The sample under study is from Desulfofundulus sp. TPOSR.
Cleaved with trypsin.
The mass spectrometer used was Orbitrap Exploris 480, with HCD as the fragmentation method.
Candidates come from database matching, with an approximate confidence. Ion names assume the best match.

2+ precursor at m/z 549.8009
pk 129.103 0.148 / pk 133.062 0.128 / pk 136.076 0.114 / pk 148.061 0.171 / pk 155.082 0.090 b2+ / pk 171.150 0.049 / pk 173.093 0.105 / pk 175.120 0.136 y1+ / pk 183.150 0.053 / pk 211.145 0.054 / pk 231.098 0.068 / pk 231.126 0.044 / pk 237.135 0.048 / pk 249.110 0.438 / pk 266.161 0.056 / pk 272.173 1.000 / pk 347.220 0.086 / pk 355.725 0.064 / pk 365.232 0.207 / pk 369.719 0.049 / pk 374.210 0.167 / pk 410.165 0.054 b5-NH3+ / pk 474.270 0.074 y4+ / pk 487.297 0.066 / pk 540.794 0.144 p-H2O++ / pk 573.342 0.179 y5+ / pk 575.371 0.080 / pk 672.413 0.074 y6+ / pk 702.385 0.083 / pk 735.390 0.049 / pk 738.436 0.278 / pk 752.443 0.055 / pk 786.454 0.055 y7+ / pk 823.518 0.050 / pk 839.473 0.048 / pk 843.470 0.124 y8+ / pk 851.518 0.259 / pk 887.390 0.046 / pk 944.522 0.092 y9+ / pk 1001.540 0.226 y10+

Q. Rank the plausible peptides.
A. PGTGNVVEAVR
Chance of being right: 0.99
Competing matches: none

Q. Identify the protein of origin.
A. Pyridoxal 5'-phosphate synthase subunit PdxS (pdxS, A0A6N7IUA0, Desulfofundulus thermobenzoicus), residues 152 to 162 (shared; other genes: 1).

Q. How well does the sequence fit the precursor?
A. The m/z calculates to 549.7987, so the error is +3.9 ppm.

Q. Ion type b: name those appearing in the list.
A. b2.

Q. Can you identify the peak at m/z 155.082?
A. Peak at m/z 155.082, assigned b2+: the first 2 residues (PG), charge 1+.